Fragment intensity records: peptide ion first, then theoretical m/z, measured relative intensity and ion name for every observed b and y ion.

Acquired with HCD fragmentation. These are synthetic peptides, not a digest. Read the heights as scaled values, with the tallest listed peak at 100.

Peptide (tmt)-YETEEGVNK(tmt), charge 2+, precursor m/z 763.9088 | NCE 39
522.276|100 b2
490.319|95 y2
376.276|81 y1
393.234|80 b1
646.409|77 y4
752.366|59 b4
938.430|50 b6
881.409|48 b5
623.324|36 b3
775.451|35 y5
1005.541|28 y7
1037.499|28 b7
589.387|21 y3
904.494|21 y6
1134.584|20 y8
1151.542|17 b8

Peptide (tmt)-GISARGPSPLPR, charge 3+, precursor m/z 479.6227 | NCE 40
569.341|100 y5
478.280|78 b8++
482.309|66 y4
723.415|59 y7
175.119|54 y1
487.308|50 b3
272.172|42 y2
400.276|35 b2
666.393|31 y6
558.345|28 b4
357.727|27 b5++
287.192|19 b1
583.348|19 b10++
386.237|15 b6++
526.806|13 b9++
631.875|10 b11++
519.296|9 y10++
241.658|7 y4++
385.256|7 y3
434.764|4 b7++
575.838|4 y11++
440.262|3 y8++
955.552|3 b8
475.780|2 y9++
879.516|2 y8
950.553|2 y9
1052.605|2 b9
333.700|1 y6++
714.446|1 b5

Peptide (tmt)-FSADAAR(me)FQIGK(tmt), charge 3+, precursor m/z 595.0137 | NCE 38
567.353|100 y8++
650.335|60 b4
433.297|49 y2
703.901|36 y11++
546.381|33 y3
721.372|20 b5
821.508|20 y5
792.409|19 b6
674.440|16 y4
377.239|14 b1
704.383|14 b11++
624.867|9 y9++
376.276|8 y1
464.271|8 b2
481.766|8 b7++
660.385|8 y10++